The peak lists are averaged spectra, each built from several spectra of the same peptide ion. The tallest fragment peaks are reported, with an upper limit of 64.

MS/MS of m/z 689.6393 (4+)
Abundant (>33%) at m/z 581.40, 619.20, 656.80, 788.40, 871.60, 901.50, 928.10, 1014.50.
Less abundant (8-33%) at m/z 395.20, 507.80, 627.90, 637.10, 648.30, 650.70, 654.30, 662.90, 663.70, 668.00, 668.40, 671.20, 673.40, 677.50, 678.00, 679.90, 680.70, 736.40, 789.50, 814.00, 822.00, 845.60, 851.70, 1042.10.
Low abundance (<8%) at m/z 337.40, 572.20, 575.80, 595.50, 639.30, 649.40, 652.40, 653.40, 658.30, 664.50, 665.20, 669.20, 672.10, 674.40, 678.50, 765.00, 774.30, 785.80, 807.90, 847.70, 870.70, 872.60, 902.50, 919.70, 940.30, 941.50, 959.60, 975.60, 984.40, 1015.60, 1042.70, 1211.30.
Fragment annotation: y7 at 673.40, y8 +D at 788.40, y9 +I at 901.50, y10 +L at 1014.50, y10++ at 507.80, b13++ at 679.90, b14++ +I at 736.40, b15++ +G at 765.00, b16++ +N at 822.00, b17++ +V at 871.60, b17+++ at 581.40, b18++ +L at 928.10, b18+++ at 619.20, b19+++ +I at 656.80, b20++ +D at 1042.10, b25+++ at 851.70, b7++ or y8++ at 395.20, y7 iso1 at 674.40, y9 iso1 at 902.50, y10 iso1 at 1015.60
Candidate sequences:
* HKPEILAPASSNIIGNVLIDPSATIGK, probability 90%
Bond coverage: 9 of 26 | Protein: Mannose-1-phosphate guanyltransferase (mpg1, O74484) | Protein's organism: Schizosaccharomyces pombe | Residues the ladder does not order: H1-I13, P21-I25, G26-K27

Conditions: The biological source of the sample is Schizosaccharomyces pombe. Fragmentation used: CID. Fragment masses are of low resolution, good to about 0.5 m/z.